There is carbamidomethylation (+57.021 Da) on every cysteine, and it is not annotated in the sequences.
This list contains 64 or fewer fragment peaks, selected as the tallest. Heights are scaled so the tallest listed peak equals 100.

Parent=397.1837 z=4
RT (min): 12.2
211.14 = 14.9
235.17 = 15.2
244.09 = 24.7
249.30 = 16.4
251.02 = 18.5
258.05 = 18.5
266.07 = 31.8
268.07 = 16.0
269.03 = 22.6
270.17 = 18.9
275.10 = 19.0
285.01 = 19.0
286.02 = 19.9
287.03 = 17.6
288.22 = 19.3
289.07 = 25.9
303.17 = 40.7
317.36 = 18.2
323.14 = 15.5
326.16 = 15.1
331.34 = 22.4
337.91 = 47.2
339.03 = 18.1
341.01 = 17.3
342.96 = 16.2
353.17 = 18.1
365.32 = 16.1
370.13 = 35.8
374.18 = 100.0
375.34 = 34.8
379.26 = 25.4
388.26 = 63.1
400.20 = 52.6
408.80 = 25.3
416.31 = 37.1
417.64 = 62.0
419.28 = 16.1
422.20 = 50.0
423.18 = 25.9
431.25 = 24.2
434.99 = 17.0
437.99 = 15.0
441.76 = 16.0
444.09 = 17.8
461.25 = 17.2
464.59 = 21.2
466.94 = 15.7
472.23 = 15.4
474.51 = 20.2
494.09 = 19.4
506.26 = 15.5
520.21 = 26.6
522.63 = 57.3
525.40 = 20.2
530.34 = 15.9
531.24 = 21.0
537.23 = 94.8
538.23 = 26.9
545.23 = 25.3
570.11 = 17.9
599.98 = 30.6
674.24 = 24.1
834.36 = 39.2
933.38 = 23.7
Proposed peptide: CNIHQVCHYAQR
Probability: 0.99
Competing matches: none
Modifications: only the fixed ones; Formula: C65H100N24O19S2; Calculated mass: 1584.7038 Da; Error: +1.2 ppm; Matched intensity: 45%; Cleavages seen: 9 of 11; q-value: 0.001; Organism: Homo sapiens; Precursor neutral mass: 1584.706 Da; Termini: one end was not made by the enzyme; Stretches of unproven order: C1-N2, Q11-R12
Identified fragments: 258.05 [b2-NH3], 275.10 [b2], 303.17 [y2], 337.91 [y5++], 370.13 [b3-H2O], 374.18 [y3], 375.34 [y3 13C], 388.26 [b3], 400.20 [y9+++], 417.64 [y6++], 520.21 [y4-NH3], 525.40 [b8++], 531.24 [y8++], 537.23 [y4], 538.23 [y4 13C], 599.98 [y9++], 674.24 [y5], 834.36 [y6], 933.38 [y7]

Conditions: Species: Homo sapiens. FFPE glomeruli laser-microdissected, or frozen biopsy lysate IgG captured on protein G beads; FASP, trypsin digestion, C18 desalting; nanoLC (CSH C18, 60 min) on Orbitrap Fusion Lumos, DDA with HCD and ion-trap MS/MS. Enzymatic digestion was performed using trypsin. Fragmentation: HCD; instrument: Orbitrap Fusion Lumos. MS2 resolution: low (0.5 m/z tolerance).